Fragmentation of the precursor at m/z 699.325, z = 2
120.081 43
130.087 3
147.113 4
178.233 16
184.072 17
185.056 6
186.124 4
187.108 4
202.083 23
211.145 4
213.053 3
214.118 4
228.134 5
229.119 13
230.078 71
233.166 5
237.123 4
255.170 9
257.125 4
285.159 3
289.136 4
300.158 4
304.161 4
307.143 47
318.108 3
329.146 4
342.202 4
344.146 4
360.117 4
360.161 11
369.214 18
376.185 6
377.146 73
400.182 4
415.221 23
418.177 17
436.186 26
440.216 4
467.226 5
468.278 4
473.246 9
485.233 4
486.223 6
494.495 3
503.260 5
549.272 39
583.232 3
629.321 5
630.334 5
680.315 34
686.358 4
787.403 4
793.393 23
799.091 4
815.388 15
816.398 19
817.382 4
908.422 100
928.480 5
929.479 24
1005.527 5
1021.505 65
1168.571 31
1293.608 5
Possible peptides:
#1 NDFIDLMLEC(+57.02)K [near certain]
Modifications: carbamidomethylation on C10
Elemental formula: C60H96N14O20S2
Monoisotopic mass: 1396.6367 Da
Intensity explained: 69%
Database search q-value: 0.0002
Order not shown by the fragments: N1-D2
What each peak is:
120.081 43 Imm-F
130.087 3 y1-NH3
147.113 4 y1
178.233 16 unknown
184.072 17 unknown
185.056 6 unknown
186.124 4 unknown
187.108 4 unknown
202.083 23 a2
211.145 4 unknown
213.053 3 b2-NH3
214.118 4 unknown
228.134 5 unknown
229.119 13 internal ID
230.078 71 b2
233.166 5 unknown
237.123 4 unknown
255.170 9 unknown
257.125 4 unknown
285.159 3 unknown
289.136 4 unknown
300.158 4 unknown
304.161 4 unknown
307.143 47 y2
318.108 3 unknown
329.146 4 unknown
342.202 4 internal IDL
344.146 4 unknown
360.117 4 b3-NH3
360.161 11 internal DLM
369.214 18 unknown
376.185 6 internal DFI
377.146 73 b3
400.182 4 unknown
415.221 23 unknown
418.177 17 y3-H2O
436.186 26 y3
440.216 4 unknown
467.226 5 unknown
468.278 4 unknown
473.246 9 internal IDLM
485.233 4 unknown
486.223 6 unknown
494.495 3 unknown
503.260 5 unknown
549.272 39 y4
583.232 3 unknown
629.321 5 unknown
630.334 5 unknown
680.315 34 y5
686.358 4 unknown
787.403 4 unknown
793.393 23 y6
799.091 4 unknown
815.388 15 unknown
816.398 19 unknown
817.382 4 unknown
908.422 100 y7
928.480 5 unknown
929.479 24 unknown
1005.527 5 unknown
1021.505 65 y8
1168.571 31 y9
1293.608 5 unknown

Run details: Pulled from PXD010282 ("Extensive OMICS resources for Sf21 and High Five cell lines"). Species in the dataset: Spodoptera frugiperda and Trichoplusia ni. Enzyme: trypsin. Fragment peaks have been charge-reduced to 1+ wherever their charge could be determined.